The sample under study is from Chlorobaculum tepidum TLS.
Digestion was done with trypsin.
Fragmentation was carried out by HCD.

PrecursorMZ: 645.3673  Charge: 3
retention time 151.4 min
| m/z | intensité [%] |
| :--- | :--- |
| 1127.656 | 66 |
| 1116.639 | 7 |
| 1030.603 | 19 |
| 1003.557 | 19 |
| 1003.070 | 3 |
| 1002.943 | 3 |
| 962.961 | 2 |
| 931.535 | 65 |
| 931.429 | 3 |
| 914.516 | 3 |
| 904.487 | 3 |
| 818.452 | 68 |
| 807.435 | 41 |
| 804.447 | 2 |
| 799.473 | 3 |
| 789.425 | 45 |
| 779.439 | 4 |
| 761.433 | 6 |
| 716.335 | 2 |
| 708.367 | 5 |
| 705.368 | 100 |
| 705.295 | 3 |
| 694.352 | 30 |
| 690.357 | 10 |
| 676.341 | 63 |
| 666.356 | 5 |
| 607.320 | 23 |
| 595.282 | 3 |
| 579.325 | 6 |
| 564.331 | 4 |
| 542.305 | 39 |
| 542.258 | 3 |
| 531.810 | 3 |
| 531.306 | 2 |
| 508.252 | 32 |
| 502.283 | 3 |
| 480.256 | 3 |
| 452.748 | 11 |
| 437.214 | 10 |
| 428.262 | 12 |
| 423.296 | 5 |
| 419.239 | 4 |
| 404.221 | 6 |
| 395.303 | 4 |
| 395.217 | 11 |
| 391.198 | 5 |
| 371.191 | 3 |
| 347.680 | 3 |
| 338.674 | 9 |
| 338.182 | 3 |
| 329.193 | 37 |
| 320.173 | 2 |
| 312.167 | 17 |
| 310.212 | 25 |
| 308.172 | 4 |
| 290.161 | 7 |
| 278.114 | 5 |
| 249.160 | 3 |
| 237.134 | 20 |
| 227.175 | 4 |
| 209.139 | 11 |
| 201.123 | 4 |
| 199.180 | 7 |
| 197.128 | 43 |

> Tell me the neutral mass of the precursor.
First m/z − 1.00728, then × 3: 1933.080 Da.

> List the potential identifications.
HVAEAVSIPVIIYNVPGR - very strong

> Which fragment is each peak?
329.193 y3 +PGR, 428.262 y4 +V, 542.305 y5 +N, 705.368 y6 +Y, 818.452 y7 +I, 931.535 y8 +I, 1030.603 y9 +V, 1127.656 y10 +P, 564.331 y10(2+), 237.134 b2 +HV, 308.172 b3 +A, 437.214 b4 +E, 508.252 b5 +A, 607.320 b6 +V, 694.352 b7 +S, 347.680 b7(2+), 807.435 b8 +I, 404.221 b8(2+), 904.487 b9 +P, 452.748 b9(2+), 1003.557 b10 +V, 502.283 b10(2+), 1116.639 b11 +I, 312.167 y3-NH3, 914.516 y8-NH3, 290.161 b3-H2O, 676.341 b7-H2O, 338.674 b7-H2O(2+), 789.425 b8-H2O, 395.217 b8-H2O(2+), 209.139 a2, 480.256 a5, 579.325 a6, 666.356 a7, 779.439 a8, 197.128 internal PV, 199.180 internal II-CO, 201.123 internal SI, 227.175 internal II, 278.114 internal YN, 310.212 internal IPV, 371.191 internal VAEA, 391.198 internal IYN, 423.296 internal IPVI

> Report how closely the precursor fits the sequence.
The error is +0.8 ppm relative to the theoretical m/z of 645.3668.

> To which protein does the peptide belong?
4-hydroxy-tetrahydrodipicolinate synthase (dapA, Q8KC06), residues 125 to 142.

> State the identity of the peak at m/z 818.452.
At m/z 818.452 the ion is y7, which denotes the last 7 residues (IYNVPGR), charge 1+.

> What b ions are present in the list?
b2, b3, b4, b5, b6, b7, b8, b9, b10 and b11.